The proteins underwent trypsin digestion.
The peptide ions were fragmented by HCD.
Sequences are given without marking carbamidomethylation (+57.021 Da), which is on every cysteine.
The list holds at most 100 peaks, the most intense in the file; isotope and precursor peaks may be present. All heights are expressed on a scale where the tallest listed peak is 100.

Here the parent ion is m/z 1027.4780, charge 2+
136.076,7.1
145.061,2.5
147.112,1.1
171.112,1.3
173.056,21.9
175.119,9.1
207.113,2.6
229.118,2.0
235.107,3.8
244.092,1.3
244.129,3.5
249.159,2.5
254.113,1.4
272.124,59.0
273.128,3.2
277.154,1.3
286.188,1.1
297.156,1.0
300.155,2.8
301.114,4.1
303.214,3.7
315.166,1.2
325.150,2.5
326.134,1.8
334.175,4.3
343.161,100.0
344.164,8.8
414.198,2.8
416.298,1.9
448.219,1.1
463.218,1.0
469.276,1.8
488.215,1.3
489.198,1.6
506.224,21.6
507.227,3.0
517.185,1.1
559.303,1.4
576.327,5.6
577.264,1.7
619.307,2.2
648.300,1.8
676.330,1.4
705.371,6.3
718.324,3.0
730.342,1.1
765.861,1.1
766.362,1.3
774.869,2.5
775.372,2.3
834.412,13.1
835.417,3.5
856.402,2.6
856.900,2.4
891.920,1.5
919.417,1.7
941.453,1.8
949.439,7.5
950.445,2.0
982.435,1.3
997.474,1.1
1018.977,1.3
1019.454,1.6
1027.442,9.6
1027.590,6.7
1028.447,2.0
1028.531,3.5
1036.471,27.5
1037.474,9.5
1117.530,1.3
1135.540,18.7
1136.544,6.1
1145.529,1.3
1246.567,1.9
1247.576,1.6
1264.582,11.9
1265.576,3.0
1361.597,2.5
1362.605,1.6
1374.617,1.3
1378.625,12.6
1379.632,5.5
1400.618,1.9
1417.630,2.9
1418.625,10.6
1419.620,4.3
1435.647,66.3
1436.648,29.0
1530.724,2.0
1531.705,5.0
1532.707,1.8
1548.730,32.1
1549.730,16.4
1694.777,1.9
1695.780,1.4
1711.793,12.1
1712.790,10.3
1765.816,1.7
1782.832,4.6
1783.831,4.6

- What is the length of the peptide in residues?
  17 residues in total.

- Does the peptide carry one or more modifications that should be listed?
  Yes, this peptide has carbamylation on the N-terminus.

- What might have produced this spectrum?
  [+43.0058]-EVAYLGNEVSDEECLKR
How sure: 99%

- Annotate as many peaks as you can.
  175.119 y1, 303.214 y2, 416.298 y3, 576.327 y4, 705.371 y5, 834.412 y6, 949.439 y7, 1036.471 y8, 1135.540 y9, 1264.582 y10, 1378.625 y11, 1435.647 y12, 718.324 y12++, 1548.730 y13, 774.869 y13++, 1711.793 y14, 856.402 y14++, 1782.832 y15, 891.920 y15++, 941.453 y16++, 173.056 b1, 272.124 b2, 343.161 b3, 506.224 b4, 619.307 b5, 676.330 b6, 919.417 b8, 286.188 y2-NH3, 559.303 y4-NH3, 1019.454 y8-NH3, 1117.530 y9-H2O, 1246.567 y10-H2O, 1361.597 y11-NH3, 1417.630 y12-H2O, 1418.625 y12-NH3, 1530.724 y13-H2O, 1531.705 y13-NH3, 765.861 y13-H2O++, 766.362 y13-NH3++, 1694.777 y14-NH3, 1765.816 y15-NH3, 254.113 b2-H2O, 325.150 b3-H2O, 488.215 b4-H2O, 145.061 a1, 244.129 a2, 315.166 a3, 171.112 internal VA, 207.113 internal AY-CO, 229.118 internal EV, 235.107 internal AY, 244.092 internal NE, 249.159 internal YL-CO, 277.154 internal YL, 301.114 internal GNE, 334.175 internal VAY, 414.198 internal LGNE, 448.219 internal YLGN, 136.076 immonium Y, 273.128 b2 isotope, 344.164 b3 isotope, 507.227 b4 isotope, 775.372 y13++ isotope, 835.417 y6 isotope, 856.900 y14++ isotope, 950.445 y7 isotope, 1037.474 y8 isotope, 1136.544 y9 isotope, 1247.576 y10-H2O isotope, 1265.576 y10 isotope, 1362.605 y11-NH3 isotope, 1379.632 y11 isotope, 1419.620 y12-NH3 isotope, 1436.648 y12 isotope, 1532.707 y13-NH3 isotope, 1549.730 y13 isotope, 1695.780 y14-NH3 isotope, 1712.790 y14 isotope, 1783.831 y15 isotope

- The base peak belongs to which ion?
  You are looking at b3 at m/z 343.161, which corresponds to the first 3 residues (EVA), charge 1+.

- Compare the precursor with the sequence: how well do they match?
  Taking 1027.4784 as the calculated m/z, the error equals -0.4 ppm.

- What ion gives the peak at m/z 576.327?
  m/z 576.327, ion y4, the last 4 residues (CLKR), charge 1+.